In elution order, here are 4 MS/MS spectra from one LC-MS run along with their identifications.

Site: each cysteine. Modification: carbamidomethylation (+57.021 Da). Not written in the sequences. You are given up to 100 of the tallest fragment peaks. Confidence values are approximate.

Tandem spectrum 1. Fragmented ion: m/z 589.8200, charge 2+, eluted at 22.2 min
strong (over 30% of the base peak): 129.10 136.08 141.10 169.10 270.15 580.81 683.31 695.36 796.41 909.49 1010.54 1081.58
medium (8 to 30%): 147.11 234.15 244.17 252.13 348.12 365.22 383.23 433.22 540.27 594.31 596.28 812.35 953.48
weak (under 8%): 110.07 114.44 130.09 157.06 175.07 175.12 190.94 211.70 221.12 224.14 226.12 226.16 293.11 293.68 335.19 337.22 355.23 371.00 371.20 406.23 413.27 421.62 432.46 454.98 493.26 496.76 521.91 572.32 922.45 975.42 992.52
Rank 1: PATLTTTSATSK (confidence 99%)
What each peak is:
m/z 129.10: y1-H2O
m/z 130.09: y1-NH3
m/z 141.10: a2
m/z 147.11: y1
m/z 169.10: b2
m/z 234.15: y2
m/z 252.13: b3-H2O
m/z 270.15: b3
m/z 335.19: y3
m/z 355.23: a4
m/z 365.22: b4-H2O
m/z 383.23: b4
m/z 406.23: y4
m/z 493.26: y5
m/z 496.76: y10-H2O^2
m/z 580.81: parent-H2O^2
m/z 594.31: y6
m/z 695.36: y7
m/z 796.41: y8
m/z 909.49: y9
m/z 1010.54: y10
m/z 1081.58: y11

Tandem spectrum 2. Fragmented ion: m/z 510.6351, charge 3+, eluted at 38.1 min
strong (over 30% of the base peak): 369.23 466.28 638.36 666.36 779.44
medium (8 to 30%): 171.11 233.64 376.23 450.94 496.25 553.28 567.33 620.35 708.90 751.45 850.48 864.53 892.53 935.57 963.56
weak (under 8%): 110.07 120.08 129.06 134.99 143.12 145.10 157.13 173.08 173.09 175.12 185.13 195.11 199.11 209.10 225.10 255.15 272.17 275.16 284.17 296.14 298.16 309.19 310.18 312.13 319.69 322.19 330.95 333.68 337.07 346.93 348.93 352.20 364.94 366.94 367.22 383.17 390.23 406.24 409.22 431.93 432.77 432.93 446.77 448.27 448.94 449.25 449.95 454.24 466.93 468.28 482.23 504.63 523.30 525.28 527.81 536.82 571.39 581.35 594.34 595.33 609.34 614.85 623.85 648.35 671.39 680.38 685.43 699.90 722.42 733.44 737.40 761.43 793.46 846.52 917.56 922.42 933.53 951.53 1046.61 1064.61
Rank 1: LGLSSHAIIATPPPR (confidence 99%)
What each peak is:
m/z 110.07: H immonium
m/z 143.12: a2
m/z 145.10: internal AT-CO
m/z 157.13: internal AI-CO
m/z 171.11: b2
m/z 173.09: internal AT
m/z 175.12: y1
m/z 185.13: internal AI
m/z 195.11: internal PP
m/z 199.11: internal TP
m/z 209.10: internal HA
m/z 225.10: internal SH
m/z 233.64: y4^2
m/z 255.15: y2-NH3
m/z 272.17: y2
m/z 275.16: y5-H2O^2
m/z 284.17: y5^2
m/z 296.14: internal SHA
m/z 298.16: b6^2
m/z 312.13: internal SSH
m/z 319.69: y6^2
m/z 322.19: internal HAI
m/z 333.68: b7^2
m/z 352.20: y3-NH3
m/z 367.22: y7-H2O^2
m/z 369.23: y3
m/z 376.23: y7^2
m/z 383.17: internal SSHA
m/z 390.23: b8^2
m/z 409.22: internal SHAI
m/z 432.77: y8^2
m/z 446.77: b9^2
m/z 448.27: y4-H2O
m/z 449.25: y4-NH3
m/z 466.28: y4
m/z 504.63: parent-H2O^3
m/z 527.81: y10-H2O^2
m/z 536.82: y10^2
m/z 567.33: y5
m/z 595.33: b6
m/z 614.85: y12-H2O^2
m/z 620.35: y6-H2O
m/z 623.85: y12^2
m/z 638.36: y6
m/z 648.35: b7-H2O
m/z 666.36: b7
m/z 671.39: y13-H2O^2
m/z 699.90: y14-H2O^2
m/z 708.90: y14^2
m/z 733.44: y7-H2O
m/z 751.45: y7
m/z 761.43: b8-H2O
m/z 779.44: b8
m/z 846.52: y8-H2O
m/z 864.53: y8
m/z 892.53: b9
m/z 917.56: y9-H2O
m/z 935.57: y9
m/z 963.56: b10
m/z 1046.61: b11-H2O
m/z 1064.61: b11

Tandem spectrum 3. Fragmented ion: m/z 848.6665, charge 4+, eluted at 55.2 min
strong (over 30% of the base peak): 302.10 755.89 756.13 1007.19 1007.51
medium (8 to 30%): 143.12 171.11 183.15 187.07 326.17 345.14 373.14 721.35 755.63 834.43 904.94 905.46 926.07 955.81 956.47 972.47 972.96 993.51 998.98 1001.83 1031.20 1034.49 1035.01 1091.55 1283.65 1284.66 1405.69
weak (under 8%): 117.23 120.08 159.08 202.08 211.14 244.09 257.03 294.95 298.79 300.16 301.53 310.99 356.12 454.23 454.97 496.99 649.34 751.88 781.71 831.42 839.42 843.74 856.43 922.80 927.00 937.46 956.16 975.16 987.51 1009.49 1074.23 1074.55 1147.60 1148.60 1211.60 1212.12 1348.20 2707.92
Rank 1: GEDAPLDQGSGAILASTFSKSGSYFALTDDSKR (confidence 90%)
What each peak is:
m/z 120.08: F immonium
m/z 159.08: a2
m/z 187.07: b2
m/z 202.08: internal GSG
m/z 302.10: b3
m/z 326.17: internal PLD
m/z 345.14: a4
m/z 373.14: b4
m/z 454.23: internal PLDQ
m/z 721.35: y6
m/z 831.42: y15^2
m/z 834.43: y7
m/z 904.94: y16^2
m/z 905.46: y8
m/z 998.98: y18^2
m/z 1007.19: y29^3
m/z 1034.49: y19^2
m/z 1147.60: y21^2
m/z 1211.60: y23^2
m/z 1283.65: y25^2

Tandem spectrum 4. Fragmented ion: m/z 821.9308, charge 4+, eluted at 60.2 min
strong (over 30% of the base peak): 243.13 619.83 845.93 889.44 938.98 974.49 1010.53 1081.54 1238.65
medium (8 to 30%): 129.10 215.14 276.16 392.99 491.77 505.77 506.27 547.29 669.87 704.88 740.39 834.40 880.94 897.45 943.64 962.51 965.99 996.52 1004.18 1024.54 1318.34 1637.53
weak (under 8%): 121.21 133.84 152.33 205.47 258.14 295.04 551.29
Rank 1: LELGHLSM[+15.9949]LLDVAVSPDDRFILTADRDEK (confidence 90%)
What each peak is:
m/z 129.10: y1-H2O
m/z 215.14: a2
m/z 243.13: b2
m/z 258.14: y2-H2O
m/z 276.16: y2
m/z 505.77: b9^2
m/z 506.27: b9^2 isotope
m/z 547.29: y4
m/z 619.83: b11^2
m/z 704.88: b13^2
m/z 834.40: y7
m/z 845.93: y14^2
m/z 880.94: y15-NH3^2
m/z 889.44: y15^2
m/z 897.45: b8
m/z 938.98: y16^2
m/z 965.99: y17-NH3^2
m/z 974.49: y17^2
m/z 1010.53: b9
m/z 1081.54: y19^2
m/z 1238.65: b11

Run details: Sample from Homo sapiens. Digestion was done with trypsin. The spectra were recorded with HCD fragmentation.